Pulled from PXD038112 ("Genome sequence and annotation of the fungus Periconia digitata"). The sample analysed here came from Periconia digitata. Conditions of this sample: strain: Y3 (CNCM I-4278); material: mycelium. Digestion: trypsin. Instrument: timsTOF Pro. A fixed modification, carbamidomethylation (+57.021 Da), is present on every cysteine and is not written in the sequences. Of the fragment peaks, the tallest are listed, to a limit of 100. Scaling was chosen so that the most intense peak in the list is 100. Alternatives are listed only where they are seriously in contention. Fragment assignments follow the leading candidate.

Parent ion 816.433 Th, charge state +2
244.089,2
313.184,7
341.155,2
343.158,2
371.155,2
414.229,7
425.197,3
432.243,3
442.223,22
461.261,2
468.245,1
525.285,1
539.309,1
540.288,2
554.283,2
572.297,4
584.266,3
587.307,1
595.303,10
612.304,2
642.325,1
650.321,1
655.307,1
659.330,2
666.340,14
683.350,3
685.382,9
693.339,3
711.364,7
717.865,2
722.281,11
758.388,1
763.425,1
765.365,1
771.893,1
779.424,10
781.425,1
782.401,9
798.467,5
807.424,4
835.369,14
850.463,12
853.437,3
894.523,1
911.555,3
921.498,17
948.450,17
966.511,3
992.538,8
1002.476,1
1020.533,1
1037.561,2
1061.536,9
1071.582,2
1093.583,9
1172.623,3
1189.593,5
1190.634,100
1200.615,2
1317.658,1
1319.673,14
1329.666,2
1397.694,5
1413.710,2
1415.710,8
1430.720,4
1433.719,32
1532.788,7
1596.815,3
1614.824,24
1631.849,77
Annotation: 1190.63 y12, 1631.85 p, 1433.72 y14, 442.22 b4, 921.50 y9, 666.34 y6, 1319.67 y13, 850.46 y8, 595.30 y5, 779.42 y7, 1093.58 y11, 782.40 b8, 992.54 y10, 1415.71 y14-H2O, 313.18 b3, 1532.79 y15, 711.36 b7, 414.23 y4-H2O, 807.42 p-H2O^2+, 425.20 b4-NH3, 966.51 b10, 432.24 y4, 853.44 b9, 1172.62 y12-H2O, 1037.56 b11, 244.09 int. NE, 343.16 int. VNE, 1200.62 b12, 758.39 y15-NH3^2+, 1020.53 b11-NH3, 765.37 b8-NH3, 587.31 y12-NH3^2+
Putative IDs:
1. VVNEPTAAALAYGLDK: 0.99
Chemical formula: C73H118N18O24
Calculated monoisotopic mass: 1630.8566 Da
Explained intensity: 72%
Observed mass: 1630.851 Da